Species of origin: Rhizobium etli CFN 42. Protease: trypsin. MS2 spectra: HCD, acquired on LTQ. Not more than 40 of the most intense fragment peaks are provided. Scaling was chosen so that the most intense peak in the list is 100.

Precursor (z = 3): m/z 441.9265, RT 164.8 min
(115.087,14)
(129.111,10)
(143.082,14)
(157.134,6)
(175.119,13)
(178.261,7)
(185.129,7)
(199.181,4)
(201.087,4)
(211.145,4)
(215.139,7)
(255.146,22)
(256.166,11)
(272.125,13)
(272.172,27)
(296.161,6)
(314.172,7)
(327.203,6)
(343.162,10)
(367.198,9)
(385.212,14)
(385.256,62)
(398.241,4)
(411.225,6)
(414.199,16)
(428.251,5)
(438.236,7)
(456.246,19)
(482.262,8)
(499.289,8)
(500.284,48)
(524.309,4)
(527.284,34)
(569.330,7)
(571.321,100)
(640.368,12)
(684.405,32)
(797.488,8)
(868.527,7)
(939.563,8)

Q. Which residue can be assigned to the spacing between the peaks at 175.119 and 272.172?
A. Measured gap 97.053 versus residue mass 97.053: a match to proline (P).

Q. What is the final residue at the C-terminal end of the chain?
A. Arginine [R].

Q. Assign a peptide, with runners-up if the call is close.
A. AAEIAALIADIPR (99%)

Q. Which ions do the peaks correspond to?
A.
y1 175.119
y2 272.172
y3 385.256
y4 500.284
y5 571.321
y6 684.405
y7 797.488
y8 868.527
y9 939.563
b2 143.082
b3 272.125
b4 385.212
b5 456.246
b6 527.284
b7 640.368
y2-NH3 255.146
b4-H2O 367.198
b5-H2O 438.236
a2 115.087
a5 428.251
a6 499.289
int(IA-CO) 157.134
int(IA) 185.129
int(AE) 201.087
int(IP) 211.145
int(IAA) 256.166
int(AEI-H2O) 296.161
int(AEI) 314.172

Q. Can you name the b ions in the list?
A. b2, b3, b4, b5, b6 and b7.